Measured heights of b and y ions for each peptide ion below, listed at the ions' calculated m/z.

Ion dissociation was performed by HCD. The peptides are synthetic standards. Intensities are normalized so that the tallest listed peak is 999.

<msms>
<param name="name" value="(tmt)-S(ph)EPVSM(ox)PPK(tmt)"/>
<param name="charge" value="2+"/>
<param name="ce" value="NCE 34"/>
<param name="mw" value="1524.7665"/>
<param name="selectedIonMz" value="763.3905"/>
<mz>376.276 397.169 473.328 500.789 526.211 570.381 717.417 804.449 809.364 956.400 1000.570 1129.612</mz>
<relInt>330 250 170 30 180 999 60 70 20 30 110 30</relInt>
<label>"y1" "b1" "y2" "y7(2+)" "b2" "y3" "y4" "y5" "b5" "b6" "y7" "y8"</label>
</msms>

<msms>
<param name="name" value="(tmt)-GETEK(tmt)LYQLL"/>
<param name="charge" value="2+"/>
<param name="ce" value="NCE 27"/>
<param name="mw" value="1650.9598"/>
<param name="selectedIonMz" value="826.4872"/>
<mz>245.186 287.192 373.245 416.234 502.295 517.282 536.308 558.837 640.369 646.325 704.398 760.940 1006.650 1236.740 1279.730</mz>
<relInt>10 20 30 60 60 20 10 140 280 50 809 999 30 20 20</relInt>
<label>"y2" "b1" "y3" "b2" "b5(2+)" "b3" "y4" "b6(2+)" "b7(2+)" "b4" "b8(2+)" "b9(2+)" "y6" "y8" "b7"</label>
</msms>

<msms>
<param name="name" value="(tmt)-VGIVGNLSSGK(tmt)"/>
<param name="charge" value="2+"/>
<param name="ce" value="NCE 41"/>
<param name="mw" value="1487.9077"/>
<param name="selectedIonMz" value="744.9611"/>
<mz>329.239 376.276 386.260 433.297 499.344 520.329 598.413 607.361 655.434 720.445 769.477 834.488 882.561 891.510 969.593 990.578 1056.625 1103.662 1113.646 1160.684</mz>
<relInt>440 210 999 270 759 290 250 350 140 160 320 100 90 320 70 180 20 30 10 140</relInt>
<label>"b1" "y1" "b2" "y2" "b3" "y3" "b4" "y4" "b5" "y5" "b6" "y6" "b7" "y7" "b8" "y8" "b9" "y9" "b10" "y10"</label>
</msms>